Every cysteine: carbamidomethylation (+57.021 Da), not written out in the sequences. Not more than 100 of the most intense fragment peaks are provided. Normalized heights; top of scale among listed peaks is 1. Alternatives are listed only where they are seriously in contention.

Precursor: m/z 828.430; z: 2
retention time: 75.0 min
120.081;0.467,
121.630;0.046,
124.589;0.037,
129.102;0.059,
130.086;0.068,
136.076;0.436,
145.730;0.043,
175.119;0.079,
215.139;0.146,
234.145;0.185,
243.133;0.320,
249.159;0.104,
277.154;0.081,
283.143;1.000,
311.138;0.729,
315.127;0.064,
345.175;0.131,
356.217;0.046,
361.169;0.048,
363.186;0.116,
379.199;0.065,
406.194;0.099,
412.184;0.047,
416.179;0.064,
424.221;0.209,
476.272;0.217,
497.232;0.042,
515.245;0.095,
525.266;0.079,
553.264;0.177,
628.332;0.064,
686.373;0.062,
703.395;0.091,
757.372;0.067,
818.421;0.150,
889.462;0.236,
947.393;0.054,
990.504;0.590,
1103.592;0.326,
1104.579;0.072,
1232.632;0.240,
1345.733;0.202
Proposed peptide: FYLEITADQVIESK 0.99
Modifications: none; Theoretical neutral mass: 1654.8454 Da; Share of listed intensity explained: 87%; Organism: Aspergillus brasiliensis; Observed mass: 1654.845 Da
Ion assignments: 234.145: y2 | 363.186: y3 | 476.272: y4 | 703.395: y6 | 818.421: y7 | 889.462: y8 | 990.504: y9 | 1103.592: y10 | 1232.632: y11 | 311.138: b2 | 424.221: b3 | 553.264: b4 | 129.102: y1-H2O | 130.086: y1-NH3 | 345.175: y3-H2O | 686.373: y6-NH3 | 283.143: a2 | 525.266: a4 | 215.139: internal-IT | 243.133: internal-LE | 249.159: internal-YL-CO | 277.154: internal-YL | 315.127: internal-ADQ | 356.217: internal-LEI | 406.194: internal-YLE | 416.179: internal-TADQ | 120.081: imm. F | 136.076: imm. Y

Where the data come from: Sample species: Aspergillus brasiliensis CBS 101740. Recorded for this sample: strain: CBS 101740; material: conidia; treatment: pulsed light; dose: 1.24 J/cm2. Digest: trypsin. The instrument used was Q Exactive HF.